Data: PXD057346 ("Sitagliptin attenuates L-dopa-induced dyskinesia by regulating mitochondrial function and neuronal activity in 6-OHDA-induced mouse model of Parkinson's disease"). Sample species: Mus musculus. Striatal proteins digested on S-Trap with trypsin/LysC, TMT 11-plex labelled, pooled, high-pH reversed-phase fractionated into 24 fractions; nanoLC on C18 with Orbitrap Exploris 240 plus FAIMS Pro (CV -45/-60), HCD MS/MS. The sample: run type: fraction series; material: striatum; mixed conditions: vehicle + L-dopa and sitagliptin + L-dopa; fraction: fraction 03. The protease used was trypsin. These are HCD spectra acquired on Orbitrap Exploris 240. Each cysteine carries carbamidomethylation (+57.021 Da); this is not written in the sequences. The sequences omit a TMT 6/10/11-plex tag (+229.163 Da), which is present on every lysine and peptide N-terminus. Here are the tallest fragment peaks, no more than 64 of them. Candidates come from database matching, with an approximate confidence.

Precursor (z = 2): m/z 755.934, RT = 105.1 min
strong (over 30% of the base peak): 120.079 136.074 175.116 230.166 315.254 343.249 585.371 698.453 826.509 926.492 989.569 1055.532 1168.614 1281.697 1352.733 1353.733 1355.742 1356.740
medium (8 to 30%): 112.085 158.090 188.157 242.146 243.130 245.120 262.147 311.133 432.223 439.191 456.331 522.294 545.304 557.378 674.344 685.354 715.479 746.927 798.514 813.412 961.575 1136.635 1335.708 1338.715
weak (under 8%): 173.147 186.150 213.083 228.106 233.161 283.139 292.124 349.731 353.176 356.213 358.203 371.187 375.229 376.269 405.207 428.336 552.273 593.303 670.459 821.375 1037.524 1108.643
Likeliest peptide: LLELQYFISR
P(correct): 99%
Could also be: none close
Mods: only the fixed ones
Monoisotopic mass: 1509.8758 Da
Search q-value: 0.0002
Source protein: Golgi apparatus protein 1 (Glg1, Q61543)
Residues: 542-551
Taxon: Mus musculus
Measured neutral mass: 1509.853 Da
Peaks accounted for: 112.09 [imm. R-NH3]; 120.08 [imm. F]; 136.07 [imm. Y]; 158.09 [y1-NH3]; 175.12 [y1]; 230.17 [tag ion]; 242.15 [int LQ]; 243.13 [int LE]; 245.12 [y2-NH3]; 262.15 [y2]; 283.14 [int YF-CO]; 292.12 [int QY]; 311.13 [int YF]; 315.25 [a1]; 343.25 [b1]; 353.18 [int ELQ-H2O]; 356.21 [int LEL]; 358.20 [y3-NH3]; 371.19 [int ELQ]; 375.23 [y3]; 405.21 [int LQY]; 428.34 [a2]; 439.19 [int QYF]; 456.33 [b2]; 522.29 [y4]; 552.27 [int LQYF]; 557.38 [a3]; 585.37 [b3]; 670.46 [a4]; 685.35 [y5]; 698.45 [b4]; 746.93 [prec-H2O++]; 798.51 [a5]; 813.41 [y6]; 826.51 [b5]; 926.49 [y7]; 961.58 [a6]; 989.57 [b6]; 1037.52 [y8-H2O]; 1055.53 [y8]; 1108.64 [a7]; 1136.64 [b7]; 1168.61 [y9]